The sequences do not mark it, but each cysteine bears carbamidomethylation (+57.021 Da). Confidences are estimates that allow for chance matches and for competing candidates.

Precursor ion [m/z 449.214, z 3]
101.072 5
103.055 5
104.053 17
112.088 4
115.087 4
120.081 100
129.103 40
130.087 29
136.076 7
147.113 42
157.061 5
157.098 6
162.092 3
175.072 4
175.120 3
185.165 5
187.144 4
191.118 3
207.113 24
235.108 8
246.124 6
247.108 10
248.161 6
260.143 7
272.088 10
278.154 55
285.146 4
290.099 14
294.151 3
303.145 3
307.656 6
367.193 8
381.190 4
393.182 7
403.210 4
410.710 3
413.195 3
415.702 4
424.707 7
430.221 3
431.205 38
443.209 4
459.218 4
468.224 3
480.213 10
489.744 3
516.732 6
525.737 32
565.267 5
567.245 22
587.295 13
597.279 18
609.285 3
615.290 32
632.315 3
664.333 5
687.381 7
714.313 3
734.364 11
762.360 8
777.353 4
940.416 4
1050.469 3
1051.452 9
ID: QYRPSFSSDMK
Confidence: high
Not ruled out: none
PTMs: none
Molecular formula: C58H88N16O19S
Calculated mass: 1344.6132 Da
Bond coverage: 7 of 10
Protein match: Liver carboxylesterase 1 (CES1, P23141)
Protein positions: 450-460
Species: Homo sapiens
Precursor neutral mass: 1344.620 Da
Fragment ions: 101.072 a_1 | 104.053 immonium M | 112.088 immonium R-17 | 120.081 immonium F | 129.103 y_1-18 | 130.087 y_1-17 | 136.076 immonium Y | 147.113 y_1 | 157.061 int SS-18 | 175.072 int SS | 207.113 int SF-28 | 235.108 int SF | 260.143 y_2-18 | 272.088 int SSD-18 | 278.154 y_2 | 290.099 int SSD | 307.656 b_5-18(2+) | 381.190 b_6-18(2+) | 393.182 y_3 | 424.707 b_7-18(2+) | 430.221 b_3-18 | 431.205 b_3-17 | 443.209 parent-18(3+) | 468.224 b_8-18(2+) | 480.213 y_4 | 525.737 b_9-18(2+) | 567.245 y_5 | 609.285 y_10(2+) | 615.290 b_5-17 | 632.315 b_5 | 714.313 y_6 | 762.360 b_6-17 | 1050.469 b_9-18 | 1051.452 b_9-17

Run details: Organism(s): Homo sapiens. Conditions of this sample: method: Q Exactive, LC-MS/MS. Spectra were acquired by HCD fragmentation.